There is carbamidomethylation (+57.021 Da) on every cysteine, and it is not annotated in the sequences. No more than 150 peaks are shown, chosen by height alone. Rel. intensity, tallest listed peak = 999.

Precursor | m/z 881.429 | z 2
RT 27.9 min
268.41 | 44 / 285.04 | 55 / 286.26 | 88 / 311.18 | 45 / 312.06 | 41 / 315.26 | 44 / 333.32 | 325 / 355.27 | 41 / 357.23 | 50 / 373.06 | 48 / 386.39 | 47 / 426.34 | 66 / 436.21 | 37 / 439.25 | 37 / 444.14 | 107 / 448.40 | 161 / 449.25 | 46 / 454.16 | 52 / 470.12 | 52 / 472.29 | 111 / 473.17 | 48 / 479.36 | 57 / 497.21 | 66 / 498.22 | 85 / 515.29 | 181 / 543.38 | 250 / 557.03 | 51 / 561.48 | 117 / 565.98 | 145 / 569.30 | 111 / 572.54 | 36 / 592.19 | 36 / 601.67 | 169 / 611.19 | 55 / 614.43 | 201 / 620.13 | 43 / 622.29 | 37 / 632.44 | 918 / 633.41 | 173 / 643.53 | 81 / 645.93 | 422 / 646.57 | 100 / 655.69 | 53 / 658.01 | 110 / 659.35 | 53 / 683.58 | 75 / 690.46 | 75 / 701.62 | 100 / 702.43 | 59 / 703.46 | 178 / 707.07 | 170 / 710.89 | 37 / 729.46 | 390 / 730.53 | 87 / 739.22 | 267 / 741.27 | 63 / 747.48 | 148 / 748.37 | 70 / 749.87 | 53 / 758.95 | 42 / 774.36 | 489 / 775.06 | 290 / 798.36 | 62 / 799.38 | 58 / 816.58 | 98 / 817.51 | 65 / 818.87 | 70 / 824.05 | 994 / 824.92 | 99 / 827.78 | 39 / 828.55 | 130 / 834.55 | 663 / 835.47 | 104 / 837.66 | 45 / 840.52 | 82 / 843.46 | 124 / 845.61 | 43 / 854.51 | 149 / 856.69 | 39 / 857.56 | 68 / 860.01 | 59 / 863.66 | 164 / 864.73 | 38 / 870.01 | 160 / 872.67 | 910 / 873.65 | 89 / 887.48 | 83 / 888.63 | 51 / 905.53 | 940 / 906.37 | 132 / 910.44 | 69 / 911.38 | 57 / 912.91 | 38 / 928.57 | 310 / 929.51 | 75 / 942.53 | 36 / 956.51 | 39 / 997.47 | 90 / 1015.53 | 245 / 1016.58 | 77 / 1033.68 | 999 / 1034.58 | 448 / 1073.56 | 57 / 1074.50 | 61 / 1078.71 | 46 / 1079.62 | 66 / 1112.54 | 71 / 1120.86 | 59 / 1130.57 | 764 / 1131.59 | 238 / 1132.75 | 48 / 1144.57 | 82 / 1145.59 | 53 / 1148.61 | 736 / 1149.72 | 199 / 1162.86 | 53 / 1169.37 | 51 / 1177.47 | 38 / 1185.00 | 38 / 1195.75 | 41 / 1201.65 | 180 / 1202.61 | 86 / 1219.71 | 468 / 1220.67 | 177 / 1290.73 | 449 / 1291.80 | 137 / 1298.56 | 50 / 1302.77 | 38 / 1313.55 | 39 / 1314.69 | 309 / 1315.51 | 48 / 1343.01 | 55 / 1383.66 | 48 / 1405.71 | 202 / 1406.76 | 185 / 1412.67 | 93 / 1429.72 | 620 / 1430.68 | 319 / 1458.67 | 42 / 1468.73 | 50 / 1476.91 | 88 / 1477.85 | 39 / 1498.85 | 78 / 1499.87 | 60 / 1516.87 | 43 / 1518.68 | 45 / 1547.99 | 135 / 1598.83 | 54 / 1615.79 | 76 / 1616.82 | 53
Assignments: 333.32 (y3 +SVK); 448.40 (y4 +D); 561.48 (y5 +I); 632.44 (y6 +A); 747.48 (y7 +D); 834.55 (y8 +S); 905.53 (y9 +A); 1033.68 (y10 +K); 1148.61 (y11 +D); 1219.71 (y12 +A); 1290.73 (y13 +A); 645.93 (y13^2); 1405.71 (y14 +D); 703.46 (y14^2); 1476.91 (y15 +A); 739.22 (y15^2); 774.36 (y16^2 +A); 824.05 (y17^2 +V); 286.26 (b3 +DVA); 357.23 (b4 +A); 472.29 (b5 +D); 729.46 (b8 +AAD); 857.56 (b9 +K); 928.57 (b10 +A); 1015.53 (b11 +S); 1130.57 (b12 +D); 1201.65 (b13 +A); 1314.69 (b14 +I); 658.01 (b14^2); 1429.72 (b15 +D); 1516.87 (b16 +S); 1615.79 (b17 +V); 315.26 (y3-H2O); 816.58 (y8-H2O); 887.48 (y9-H2O); 840.52 (b9-NH3); 910.44 (b10-H2O); 997.47 (b11-H2O); 1112.54 (b12-H2O); 1412.67 (b15-NH3); 1598.83 (b17-NH3); 515.29 (a6); 543.38 (b6 or y5-H2O); 565.98 (b12^2 or y11-H2O^2); 614.43 (b7 or y6-H2O); 872.67 (p-H2O^2); 449.25 (y4 13C); 473.17 (b5 13C); 633.41 (y6 13C); 730.53 (b8 13C); 748.37 (y7 13C); 835.47 (y8 13C); 888.63 (y9-H2O 13C); 906.37 (y9 13C); 929.51 (b10 13C); 1034.58 (y10 13C); 1149.72 (y11 13C); 1220.67 (y12 13C); 1291.80 (y13 13C); 1315.51 (b14 13C); 1406.76 (y14 13C); 1430.68 (b15 13C); 1477.85 (y15 13C); 1616.82 (b17 13C)
Hits:
- DVAADAADKASDAIDSVK (confidence 99%)
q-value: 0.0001 | Source protein: YtxH domain-containing protein (B2M23_11735, A0AAC9W2Y6) | Taxon: Eubacterium limosum | Measured neutral mass: 1760.843 Da | Residues whose order the peaks leave open: none

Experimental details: The sample material stems from Eubacterium limosum. Proteome of Eubacterium limosum grown on gamma-butyrobetaine to identify enzymes for its demethylation. Four biological replicate cultures were analyzed; comparison to lactate-grown cells comes from earlier datasets. Cleavage enzyme: trypsin. The measurements were made on Orbitrap Fusion. The fragment scans are low resolution (about ±0.5 m/z).